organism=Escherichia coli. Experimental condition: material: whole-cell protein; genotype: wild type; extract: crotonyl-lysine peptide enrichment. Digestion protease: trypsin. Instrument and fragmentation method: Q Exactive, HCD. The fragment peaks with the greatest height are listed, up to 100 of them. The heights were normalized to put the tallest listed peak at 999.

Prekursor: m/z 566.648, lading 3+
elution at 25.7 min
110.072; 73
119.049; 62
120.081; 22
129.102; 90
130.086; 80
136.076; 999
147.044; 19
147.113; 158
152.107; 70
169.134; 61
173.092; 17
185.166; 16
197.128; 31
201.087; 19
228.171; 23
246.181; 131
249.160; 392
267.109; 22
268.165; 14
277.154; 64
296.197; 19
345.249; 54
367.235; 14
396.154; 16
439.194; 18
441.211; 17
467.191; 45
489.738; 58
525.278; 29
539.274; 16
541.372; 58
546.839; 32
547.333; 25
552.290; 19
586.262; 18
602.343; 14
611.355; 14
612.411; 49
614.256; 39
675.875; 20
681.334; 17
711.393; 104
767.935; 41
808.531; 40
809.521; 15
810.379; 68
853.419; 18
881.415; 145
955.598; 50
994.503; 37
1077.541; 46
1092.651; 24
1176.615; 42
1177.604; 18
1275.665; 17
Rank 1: YLAEEHFK[Crotonyl]APVVVK, probability 99%
Monoisotopic mass: 1696.9188 Da
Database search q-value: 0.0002
Organism: Escherichia coli
Neutral mass: 1696.922 Da
Identified fragments:
ion	m/z
imm. H	110.07
imm. F	120.08
y1-H2O	129.10
y1-NH3	130.09
imm. Y	136.08
y1	147.11
int(PV-CO)	169.13
int(AE-CO)	173.09
int(PV)	197.13
int(AE)	201.09
y2-H2O	228.17
y2	246.18
a2	249.16
int(EH)	267.11
int(K[Crotonyl]A)	268.17
b2	277.15
int(PVV)	296.20
y3	345.25
int(APVV)	367.24
int(EEH)	396.15
int(AEEH)	467.19
y5	541.37
y9^2	546.84
int(HFK[Crotonyl]A)	552.29
y10-H2O^2	602.34
y10^2	611.36
y6	612.41
y11^2	675.88
y12^2	711.39
y13^2	767.94
y7	808.53
y8	955.60
y9	1092.65